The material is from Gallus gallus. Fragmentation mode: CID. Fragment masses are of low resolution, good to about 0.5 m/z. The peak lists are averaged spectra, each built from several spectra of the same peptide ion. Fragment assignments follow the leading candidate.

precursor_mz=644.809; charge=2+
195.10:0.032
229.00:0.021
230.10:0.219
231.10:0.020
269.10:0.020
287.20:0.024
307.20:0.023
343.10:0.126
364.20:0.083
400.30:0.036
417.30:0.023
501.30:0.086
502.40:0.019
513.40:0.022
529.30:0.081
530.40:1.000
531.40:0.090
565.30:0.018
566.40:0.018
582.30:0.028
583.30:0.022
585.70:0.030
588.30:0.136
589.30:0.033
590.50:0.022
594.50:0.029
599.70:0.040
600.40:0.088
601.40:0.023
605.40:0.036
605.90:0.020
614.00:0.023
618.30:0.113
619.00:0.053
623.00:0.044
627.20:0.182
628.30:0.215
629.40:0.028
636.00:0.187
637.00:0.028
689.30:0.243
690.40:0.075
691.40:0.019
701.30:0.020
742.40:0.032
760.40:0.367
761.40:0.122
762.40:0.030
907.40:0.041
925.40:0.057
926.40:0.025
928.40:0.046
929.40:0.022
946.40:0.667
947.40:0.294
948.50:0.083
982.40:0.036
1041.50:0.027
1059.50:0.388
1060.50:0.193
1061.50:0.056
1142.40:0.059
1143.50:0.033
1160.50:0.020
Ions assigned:
307.20 → y2
364.20 → y3
588.30 → y5
689.30 → y6
760.40 → y7
946.40 → y8
1059.50 → y9
530.40 → y9++
230.10 → b2
343.10 → b3
529.30 → b4
600.40 → b5
701.30 → b6
925.40 → b8
982.40 → b9
1142.40 → b10
742.40 → y7-H2O
928.40 → y8-H2O
1041.50 → y9-H2O
582.30 → b5-H2O
907.40 → b8-H2O
501.30 → y4 or a4
636.00 → p-H2O++
589.30 → y5 13C
601.40 → b5 13C
690.40 → y6 13C
761.40 → y7 13C
926.40 → b8 13C
947.40 → y8 13C
1060.50 → y9 13C
1143.50 → b10 13C
Candidate: TQIWATSHGC[+57.0215]K [0.99]
Modifications: carbamidomethylation on C10
Elemental formula: C55H85N17O17S
Theoretical neutral mass: 1287.6030 Da
Cleavages seen: 8 of 10
Residues the ladder does not order: T1-Q2, S7-H8